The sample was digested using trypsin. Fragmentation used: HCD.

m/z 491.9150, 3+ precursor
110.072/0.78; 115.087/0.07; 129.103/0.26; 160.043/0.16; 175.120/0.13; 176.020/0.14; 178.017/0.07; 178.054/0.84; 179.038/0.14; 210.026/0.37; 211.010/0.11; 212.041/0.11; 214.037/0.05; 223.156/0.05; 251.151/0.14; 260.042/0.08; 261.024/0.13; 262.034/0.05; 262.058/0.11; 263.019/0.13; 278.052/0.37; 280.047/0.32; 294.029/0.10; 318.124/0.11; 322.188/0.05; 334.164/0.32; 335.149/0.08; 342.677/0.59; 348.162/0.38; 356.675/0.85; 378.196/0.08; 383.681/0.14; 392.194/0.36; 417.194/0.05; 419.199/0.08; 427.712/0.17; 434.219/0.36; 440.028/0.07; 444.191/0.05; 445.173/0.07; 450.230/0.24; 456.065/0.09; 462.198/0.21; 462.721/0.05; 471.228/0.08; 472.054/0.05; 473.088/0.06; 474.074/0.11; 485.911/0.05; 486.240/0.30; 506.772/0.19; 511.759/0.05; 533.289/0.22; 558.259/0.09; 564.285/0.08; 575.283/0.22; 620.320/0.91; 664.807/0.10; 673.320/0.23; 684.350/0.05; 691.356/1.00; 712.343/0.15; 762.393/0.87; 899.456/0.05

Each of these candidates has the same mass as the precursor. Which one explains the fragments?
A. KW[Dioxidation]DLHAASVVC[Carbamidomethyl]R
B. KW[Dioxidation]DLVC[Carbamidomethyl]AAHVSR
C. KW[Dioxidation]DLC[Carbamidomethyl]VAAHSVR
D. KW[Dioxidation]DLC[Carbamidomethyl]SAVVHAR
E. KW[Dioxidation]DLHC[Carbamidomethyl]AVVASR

KW[Dioxidation]DLHAASVVC[Carbamidomethyl]R (A). Matched b and y ions: 19 for A, 8 for B, 8 for C, 8 for D and 11 for E.

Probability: 0.90
Annotated peaks: 110.072 (imm. H), 175.120 (y1+), 223.156 (internal-LH-CO), 251.151 (internal-LH), 318.124 (y2-NH3+), 322.188 (internal-LHA), 335.149 (y2+), 348.162 (b5-NH3++), 356.675 (b5++), 383.681 (b6-NH3++), 392.194 (b6++), 417.194 (y3-NH3+), 419.199 (b7-NH3++), 427.712 (b7++), 434.219 (y3+), 444.191 (b3-H2O+), 445.173 (b3-NH3+), 450.230 (y8++), 462.198 (b3+), 471.228 (b8++), 485.911 (precursor-H2O+++), 486.240 (precursor-NH3+++), 506.772 (y9++), 511.759 (b9-H2O++), 533.289 (y4+), 558.259 (b4-NH3+), 564.285 (y10++), 575.283 (b4+), 620.320 (y5+), 664.807 (y11-NH3++), 673.320 (y11++), 684.350 (a5+), 691.356 (y6+), 712.343 (b5+), 762.393 (y7+), 899.456 (y8+)